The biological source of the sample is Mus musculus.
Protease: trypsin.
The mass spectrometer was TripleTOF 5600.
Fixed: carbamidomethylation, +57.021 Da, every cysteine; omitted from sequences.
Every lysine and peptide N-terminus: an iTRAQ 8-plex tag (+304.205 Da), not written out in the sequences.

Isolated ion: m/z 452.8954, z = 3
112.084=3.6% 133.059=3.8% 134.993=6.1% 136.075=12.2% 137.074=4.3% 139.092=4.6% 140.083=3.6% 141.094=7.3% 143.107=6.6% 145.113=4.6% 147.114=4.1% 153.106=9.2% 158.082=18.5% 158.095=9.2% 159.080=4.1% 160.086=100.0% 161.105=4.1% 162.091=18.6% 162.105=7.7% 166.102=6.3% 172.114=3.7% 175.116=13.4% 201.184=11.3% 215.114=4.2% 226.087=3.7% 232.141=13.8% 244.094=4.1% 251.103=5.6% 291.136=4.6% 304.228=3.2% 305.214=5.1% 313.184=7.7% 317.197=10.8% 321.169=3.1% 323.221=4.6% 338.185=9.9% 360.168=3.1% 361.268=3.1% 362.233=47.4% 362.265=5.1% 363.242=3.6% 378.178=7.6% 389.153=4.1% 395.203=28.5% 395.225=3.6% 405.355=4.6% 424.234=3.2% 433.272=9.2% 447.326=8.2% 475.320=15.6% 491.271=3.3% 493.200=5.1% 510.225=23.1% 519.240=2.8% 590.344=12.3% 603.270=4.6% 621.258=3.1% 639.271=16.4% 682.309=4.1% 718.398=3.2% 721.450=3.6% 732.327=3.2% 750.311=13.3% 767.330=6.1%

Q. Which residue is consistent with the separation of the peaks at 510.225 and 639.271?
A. Gap 129.046: glutamate (E), residue mass 129.043.

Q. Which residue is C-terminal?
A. Arginine, i.e. R.

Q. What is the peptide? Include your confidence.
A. GLDQEDYGR
Confidence: 99%

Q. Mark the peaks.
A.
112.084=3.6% [?] 133.059=3.8% [?] 134.993=6.1% [?] 136.075=12.2% [imm. Y] 137.074=4.3% [?] 139.092=4.6% [?] 140.083=3.6% [?] 141.094=7.3% [?] 143.107=6.6% [?] 145.113=4.6% [?] 147.114=4.1% [?] 153.106=9.2% [?] 158.082=18.5% [?] 158.095=9.2% [y1-NH3] 159.080=4.1% [?] 160.086=100.0% [?] 161.105=4.1% [?] 162.091=18.6% [?] 162.105=7.7% [?] 166.102=6.3% [?] 172.114=3.7% [?] 175.116=13.4% [y1] 201.184=11.3% [?] 215.114=4.2% [y2-NH3] 226.087=3.7% [?] 232.141=13.8% [y2] 244.094=4.1% [DQ internal] 251.103=5.6% [?] 291.136=4.6% [?] 304.228=3.2% [?] 305.214=5.1% [cleaved tag] 313.184=7.7% [?] 317.197=10.8% [?] 321.169=3.1% [?] 323.221=4.6% [?] 338.185=9.9% [?] 360.168=3.1% [?] 361.268=3.1% [?] 362.233=47.4% [b1] 362.265=5.1% [?] 363.242=3.6% [?] 378.178=7.6% [y3-NH3] 389.153=4.1% [?] 395.203=28.5% [y3] 395.225=3.6% [?] 405.355=4.6% [?] 424.234=3.2% [?] 433.272=9.2% [?] 447.326=8.2% [a2] 475.320=15.6% [b2] 491.271=3.3% [?] 493.200=5.1% [y4-NH3] 510.225=23.1% [y4] 519.240=2.8% [?] 590.344=12.3% [b3] 603.270=4.6% [?] 621.258=3.1% [y5-H2O] 639.271=16.4% [y5] 682.309=4.1% [?] 718.398=3.2% [b4] 721.450=3.6% [?] 732.327=3.2% [?] 750.311=13.3% [y6-NH3] 767.330=6.1% [y6]

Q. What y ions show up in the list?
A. y1, y2, y3, y4, y5 and y6.

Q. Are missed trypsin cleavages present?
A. No missed cleavages.

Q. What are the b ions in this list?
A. b1, b2, b3 and b4.